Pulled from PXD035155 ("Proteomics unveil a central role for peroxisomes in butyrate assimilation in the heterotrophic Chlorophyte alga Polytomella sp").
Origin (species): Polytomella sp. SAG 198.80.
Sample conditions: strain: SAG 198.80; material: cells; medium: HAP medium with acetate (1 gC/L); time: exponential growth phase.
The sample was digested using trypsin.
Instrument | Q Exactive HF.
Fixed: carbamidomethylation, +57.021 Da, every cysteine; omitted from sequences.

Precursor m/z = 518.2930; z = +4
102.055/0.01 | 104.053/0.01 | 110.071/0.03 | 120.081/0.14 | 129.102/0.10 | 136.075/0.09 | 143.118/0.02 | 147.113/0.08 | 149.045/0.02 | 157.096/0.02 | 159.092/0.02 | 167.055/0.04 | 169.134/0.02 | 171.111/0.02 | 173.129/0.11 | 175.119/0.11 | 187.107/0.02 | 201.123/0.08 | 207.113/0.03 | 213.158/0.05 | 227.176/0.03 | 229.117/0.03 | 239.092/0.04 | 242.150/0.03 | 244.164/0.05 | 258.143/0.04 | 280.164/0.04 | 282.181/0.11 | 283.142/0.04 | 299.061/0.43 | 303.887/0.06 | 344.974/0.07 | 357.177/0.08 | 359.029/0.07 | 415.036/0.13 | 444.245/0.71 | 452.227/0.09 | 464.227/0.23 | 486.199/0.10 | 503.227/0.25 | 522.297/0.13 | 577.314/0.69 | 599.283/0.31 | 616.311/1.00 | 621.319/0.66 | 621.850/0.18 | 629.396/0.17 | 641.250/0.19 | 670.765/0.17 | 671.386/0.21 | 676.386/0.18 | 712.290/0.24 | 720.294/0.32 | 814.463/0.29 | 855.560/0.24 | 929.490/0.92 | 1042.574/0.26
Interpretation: KMENLIVSLIDEKLPAEK
Confidence: 99%
Mods: none; Chemical formula: C92H160N22O29S; Calculated monoisotopic mass: 2069.1442 Da; Precursor error: -0.6 ppm; Intensity explained: 51%; Cleavages seen: 9 of 17; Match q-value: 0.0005; Protein match: Nitroreductase domain-containing protein (PPAR00522_LOCUS21423, A0A7S0VSV4); Observed mass: 2069.143 Da
Peak assignments:
ion	m/z
b5+	616.311
y8+	929.490
y4+	444.245
b5-NH3+	599.283
y7+	814.463
y9+	1042.574
b4+	503.227
y12++	671.386
y11++	621.850
internal SL-CO	173.129
internal LPA	282.181
b4-NH3+	486.199
y1-H2O+	129.102
internal SL	201.123
internal ENL	357.177
y1+	147.113
internal IV	213.158
y2-H2O+	258.143
internal ID	229.117
internal LI	227.176
internal VS	187.107
M immonium	104.053
E immonium	102.055